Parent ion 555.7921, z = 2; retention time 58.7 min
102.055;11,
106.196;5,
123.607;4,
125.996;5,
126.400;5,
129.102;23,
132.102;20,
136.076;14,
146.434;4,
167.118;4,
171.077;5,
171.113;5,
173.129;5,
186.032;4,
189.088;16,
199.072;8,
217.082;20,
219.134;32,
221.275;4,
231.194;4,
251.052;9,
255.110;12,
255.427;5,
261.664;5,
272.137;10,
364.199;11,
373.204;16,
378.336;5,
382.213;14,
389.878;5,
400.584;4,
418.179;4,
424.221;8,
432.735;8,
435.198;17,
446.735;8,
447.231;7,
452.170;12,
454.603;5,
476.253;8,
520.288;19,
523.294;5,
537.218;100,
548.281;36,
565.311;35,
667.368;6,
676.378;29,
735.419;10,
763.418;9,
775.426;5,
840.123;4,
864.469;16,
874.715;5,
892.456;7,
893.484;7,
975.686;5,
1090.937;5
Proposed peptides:
#1 DRYLKSESL | firm
Molecular formula: C48H79N13O17; Mass error: -1.8 ppm; Bonds covered: 7 of 8; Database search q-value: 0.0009; Organism: Homo sapiens; Observed mass: 1109.570 Da
Explained peaks: y1 +L (132.102), y2 +S (219.134), b2 +DR (272.137), b3 +Y (435.198), b4 +L (548.281), b5 +K (676.378), b6 +S (763.418), b6++ (382.213), b7 +E (892.456), b7++ (446.735), b2-NH3 (255.110), b3-NH3 (418.179), b6-H2O++ (373.204), a4 (520.288), a6 (735.419), immonium E (102.055), immonium Y (136.076)

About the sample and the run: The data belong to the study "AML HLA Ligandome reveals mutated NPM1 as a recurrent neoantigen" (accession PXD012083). The sample originates from Homo sapiens. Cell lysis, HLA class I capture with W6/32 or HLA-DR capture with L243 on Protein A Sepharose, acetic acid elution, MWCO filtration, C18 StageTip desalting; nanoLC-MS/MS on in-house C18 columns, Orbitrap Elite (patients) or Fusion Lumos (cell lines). Sample conditions: material: peripheral blood mononuclear cells; clinical group: acute myeloid leukemia; extract: HLA-bound peptides (immunoprecipitation). Digestion: none; peptides measured without protease treatment. Fragmentation = HCD.